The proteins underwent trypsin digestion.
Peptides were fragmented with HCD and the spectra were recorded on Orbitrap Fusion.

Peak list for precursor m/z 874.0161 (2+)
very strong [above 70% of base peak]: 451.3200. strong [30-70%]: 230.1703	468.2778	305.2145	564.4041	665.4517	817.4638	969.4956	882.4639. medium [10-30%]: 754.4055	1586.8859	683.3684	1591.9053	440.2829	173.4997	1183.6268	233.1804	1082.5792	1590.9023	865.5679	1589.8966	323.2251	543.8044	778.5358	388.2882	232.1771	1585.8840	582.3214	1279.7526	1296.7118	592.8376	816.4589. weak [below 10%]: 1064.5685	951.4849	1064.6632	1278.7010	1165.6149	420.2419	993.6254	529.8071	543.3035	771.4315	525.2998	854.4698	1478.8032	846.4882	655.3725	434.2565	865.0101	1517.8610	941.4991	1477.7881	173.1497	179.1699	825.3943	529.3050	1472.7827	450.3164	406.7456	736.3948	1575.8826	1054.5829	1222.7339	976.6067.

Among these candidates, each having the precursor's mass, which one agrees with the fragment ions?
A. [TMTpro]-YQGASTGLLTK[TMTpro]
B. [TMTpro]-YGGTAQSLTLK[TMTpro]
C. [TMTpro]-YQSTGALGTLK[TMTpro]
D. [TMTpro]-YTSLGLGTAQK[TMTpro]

Selected: B, [TMTpro]-YGGTAQSLTLK[TMTpro]. The counts of b and y ions that match are 8 for A, 19 for B, 10 for C and 4 for D.

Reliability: near certain, 99%
Interpreted peaks: y1 = 451.3200; y2 = 564.4041; y3 = 665.4517; y4 = 778.5358; y5 = 865.5679; y6 = 993.6254; y7 = 1064.6632; y9 = 1222.7339; y10 = 1279.7526; b1 = 468.2778; b2 = 525.2998; b3 = 582.3214; b4 = 683.3684; b5 = 754.4055; b6 = 882.4639; b7 = 969.4956; b8 = 1082.5792; b9 = 1183.6268; b10 = 1296.7118; y6-NH3 = 976.6067; b5-H2O = 736.3948; b7-H2O = 951.4849; b8-H2O = 1064.5685; b9-H2O = 1165.6149; b10-H2O = 1278.7010; a1 = 440.2829; a4 = 655.3725; a6 = 854.4698; a7 = 941.4991; a8 = 1054.5829; p-H2O++ = 865.0101; intact tag = 305.2145